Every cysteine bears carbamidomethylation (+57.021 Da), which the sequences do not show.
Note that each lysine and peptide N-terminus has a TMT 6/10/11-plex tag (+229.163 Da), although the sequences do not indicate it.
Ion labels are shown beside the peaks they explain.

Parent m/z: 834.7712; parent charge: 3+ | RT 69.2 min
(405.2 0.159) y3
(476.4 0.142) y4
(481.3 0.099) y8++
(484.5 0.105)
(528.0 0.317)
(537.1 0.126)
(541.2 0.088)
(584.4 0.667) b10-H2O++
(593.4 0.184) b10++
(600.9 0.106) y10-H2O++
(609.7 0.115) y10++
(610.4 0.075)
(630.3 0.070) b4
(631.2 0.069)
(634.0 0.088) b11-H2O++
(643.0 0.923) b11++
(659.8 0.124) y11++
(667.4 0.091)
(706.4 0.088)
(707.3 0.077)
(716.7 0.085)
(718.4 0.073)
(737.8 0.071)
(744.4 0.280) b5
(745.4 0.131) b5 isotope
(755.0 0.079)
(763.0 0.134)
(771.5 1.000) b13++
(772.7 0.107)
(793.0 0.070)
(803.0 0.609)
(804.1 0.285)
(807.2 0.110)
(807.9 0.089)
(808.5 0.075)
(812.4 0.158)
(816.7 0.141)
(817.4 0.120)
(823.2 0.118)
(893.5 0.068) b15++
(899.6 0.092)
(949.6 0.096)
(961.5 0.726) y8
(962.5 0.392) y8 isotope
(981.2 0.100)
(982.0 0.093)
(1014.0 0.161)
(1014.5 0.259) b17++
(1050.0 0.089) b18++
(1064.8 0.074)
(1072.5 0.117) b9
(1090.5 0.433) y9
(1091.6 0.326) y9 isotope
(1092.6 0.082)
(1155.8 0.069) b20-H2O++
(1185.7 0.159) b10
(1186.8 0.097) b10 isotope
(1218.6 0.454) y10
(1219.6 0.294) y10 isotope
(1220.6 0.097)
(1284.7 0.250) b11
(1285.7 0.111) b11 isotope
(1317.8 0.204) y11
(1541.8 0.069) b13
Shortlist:
* SLAENPSGSLVQEPFQLATER [fairly high, 90%]
Modifications: only the fixed ones
Theoretical neutral mass: 2501.2965 Da
Explained intensity: 66%
Bonds covered: 10 of 20
Source protein: Targeting protein for Xklp2 (Tpx2, A2APB8)
Species: Mus musculus
Neutral mass: 2501.292 Da

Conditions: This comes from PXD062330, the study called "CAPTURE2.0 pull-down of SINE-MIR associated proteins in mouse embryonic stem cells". This sample is of Mus musculus origin. The study asks which proteins associate with MIR (a SINE transposable element family) in mouse embryonic stem cells. Cell lines expressing biotinylated dCas9 with MIR-targeting sgRNAs were used for CAPTURE2.0 biotin pull-down, and the captured proteins were quantified by TMT-labelled mass spectrometry, with the conditions multiplexed in one run. Conditions of this sample: strain: embryonic stem cells; material: cells; extract: CAPTURE2.0 biotin pull-down (biotinylated dCas9 with MIR-targeting sgRNAs). The protein sample was treated with trypsin for digestion. Measured on Orbitrap Eclipse (CID). Expect fragment mass errors of up to 0.5 m/z.